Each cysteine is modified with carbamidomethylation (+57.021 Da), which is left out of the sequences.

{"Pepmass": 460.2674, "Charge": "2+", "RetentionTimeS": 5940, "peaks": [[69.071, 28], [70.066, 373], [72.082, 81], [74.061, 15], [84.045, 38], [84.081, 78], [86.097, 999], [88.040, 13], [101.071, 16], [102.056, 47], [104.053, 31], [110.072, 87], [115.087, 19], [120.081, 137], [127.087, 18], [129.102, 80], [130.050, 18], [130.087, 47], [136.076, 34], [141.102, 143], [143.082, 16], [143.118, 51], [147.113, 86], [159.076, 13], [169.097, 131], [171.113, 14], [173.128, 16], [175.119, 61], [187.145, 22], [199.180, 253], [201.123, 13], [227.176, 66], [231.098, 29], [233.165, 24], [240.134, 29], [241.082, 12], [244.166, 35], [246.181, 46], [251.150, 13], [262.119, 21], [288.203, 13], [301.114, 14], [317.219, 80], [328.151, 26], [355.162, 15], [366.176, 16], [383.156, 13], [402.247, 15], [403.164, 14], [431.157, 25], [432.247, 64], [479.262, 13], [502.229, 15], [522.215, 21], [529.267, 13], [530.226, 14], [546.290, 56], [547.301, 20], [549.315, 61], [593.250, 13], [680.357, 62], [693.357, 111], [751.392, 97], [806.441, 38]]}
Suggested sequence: ILFNN(+0.98)AVK
Assignment confidence: 98%
Modified residues: deamidation on N5 | Chemical formula: C43H70N10O12 | Theoretical neutral mass: 918.5175 Da | Precursor mass error: +3.0 ppm | Matched intensity: 57% | Bonds covered: 7 of 7 | Protein match: Asparagine synthetase [glutamine-hydrolyzing] (ASNS, P08243) | Neutral mass: 918.520 Da | Stretches of unproven order: none
Annotation:
imm. V	72.08
imm. K-NH3	84.08
imm. L/I	86.10
imm. F	120.08
y1-H2O	129.10
y1-NH3	130.09
AV-CO internal	143.12
y1	147.11
AV internal	171.11
a2	199.18
b2	227.18
y2	246.18
FN internal	262.12
NN(+0.98)A internal	301.11
y3	317.22
y4	432.25
y5-NH3	529.27
y5	546.29
y6	693.36
y7	806.44

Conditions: The material is from Homo sapiens. Recorded for this sample: material: cell line; strain: JHOS4. Proteolysis was carried out with trypsin. Fragmentation technique: HCD.